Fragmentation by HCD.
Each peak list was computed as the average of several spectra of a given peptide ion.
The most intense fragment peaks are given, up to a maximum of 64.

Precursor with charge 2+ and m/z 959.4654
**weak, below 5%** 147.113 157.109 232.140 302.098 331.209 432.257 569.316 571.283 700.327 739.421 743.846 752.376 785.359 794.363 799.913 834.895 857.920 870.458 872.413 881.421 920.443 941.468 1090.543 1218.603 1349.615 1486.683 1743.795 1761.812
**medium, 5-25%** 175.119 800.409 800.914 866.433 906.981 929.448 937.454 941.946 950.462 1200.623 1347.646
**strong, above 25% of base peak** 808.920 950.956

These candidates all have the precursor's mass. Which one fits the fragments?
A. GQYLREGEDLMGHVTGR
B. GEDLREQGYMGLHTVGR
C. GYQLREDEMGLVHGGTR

B, namely GEDLREQGYMGLHTVGR. Matched b and y fragment ions: 10 for A, 21 for B and 4 for C.

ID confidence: very strong, 99%
Assignments: 175.119 y1, 232.140 y2, 331.209 y3, 432.257 y4, 569.316 y5, 739.421 y7, 870.458 y8, 1090.543 y10, 1218.603 y11, 1347.646 y12, 752.376 y13++, 808.920 y14++, 866.433 y15++, 302.098 b3, 571.283 b5, 700.327 b6, 1349.615 b12, 1486.683 b13, 743.846 b13++, 794.363 b14++, 872.413 b16++, 157.109 y1-H2O, 799.913 y14-H2O++, 800.409 y14-NH3++, 857.920 y15-NH3++, 785.359 b14-H2O++, 834.895 b15-H2O++, 950.462 precursor-H2O++, 950.956 precursor-NH3++